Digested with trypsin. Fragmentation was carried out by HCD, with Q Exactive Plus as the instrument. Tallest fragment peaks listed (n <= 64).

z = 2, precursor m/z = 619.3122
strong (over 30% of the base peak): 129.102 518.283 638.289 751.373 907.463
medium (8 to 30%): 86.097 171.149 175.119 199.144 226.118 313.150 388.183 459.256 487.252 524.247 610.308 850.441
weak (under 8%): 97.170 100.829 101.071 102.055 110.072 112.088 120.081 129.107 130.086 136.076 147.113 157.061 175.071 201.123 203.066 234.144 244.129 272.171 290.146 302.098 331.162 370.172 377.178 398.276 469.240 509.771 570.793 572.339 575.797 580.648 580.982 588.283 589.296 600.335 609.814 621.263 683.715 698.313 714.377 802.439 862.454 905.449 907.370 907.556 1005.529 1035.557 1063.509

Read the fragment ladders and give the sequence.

The precursor at m/z 619.3122, charge 2+, has a neutral mass of 1236.610 Da.

In the y series, reading runs from the C-terminus and begins at water plus a proton (19.018):
y1 175.119: +156.101 = R
y2 290.146: +115.027 = D
y3 377.178: +87.032 = S
y4 524.247: +147.069 = F
y5 638.289: +114.042 = N
y6 751.373: +113.084 = L/I
y7 850.441: +99.068 = V
y8 907.463: +57.022 = G
y9 1035.557: +128.094 = K
Interval from the last y ion to the full peptide (MH+): 202.06 = a gap that may be A + M, or D + S (this step gives no order)

b ions: N-terminus first, starting mass one proton (1.007):
b2 203.066: +202.059 = a gap that may be A + M, or D + S (this step gives no order)
b3 331.162: +128.096 = K
b4 388.183: +57.021 = G
b5 487.252: +99.069 = V
b6 600.335: +113.083 = L/I
b7 714.377: +114.042 = N
b 1063.509: +349.132 = a gap that may be W + Y (this step gives no order)
Remaining mass between the last b ion and MH+ - H2O: 156.10 = R

So far the sequence reads <202.059>KGVLNFSDR, with masses in place of the unread parts. Mass does not tell L from I, so L stands for either.

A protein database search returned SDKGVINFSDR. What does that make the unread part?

Gap 202.059 -> SD (202.059)
Peptide mass: 1236.610 Da (calculated).

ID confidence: 99%
What each peak is: 86.10 imm(L/I), 112.09 imm(R-NH3), 120.08 imm(F), 175.07 a_2, 175.12 y_1, 203.07 b_2, 244.13 b_5++, 290.15 y_2, 313.15 b_3-H2O, 331.16 b_3, 370.17 b_4-H2O, 377.18 y_3, 388.18 b_4, 398.28 internal KGVI, 459.26 a_5, 469.24 b_5-H2O, 487.25 b_5, 509.77 y_9-NH3++, 518.28 y_9++, 524.25 y_4, 572.34 a_6, 575.80 y_10++, 600.34 b_6, 610.31 prec-H2O++, 621.26 y_5-NH3, 638.29 y_5, 714.38 b_7, 751.37 y_6, 850.44 y_7, 907.46 y_8, 1035.56 y_9, 1063.51 b_10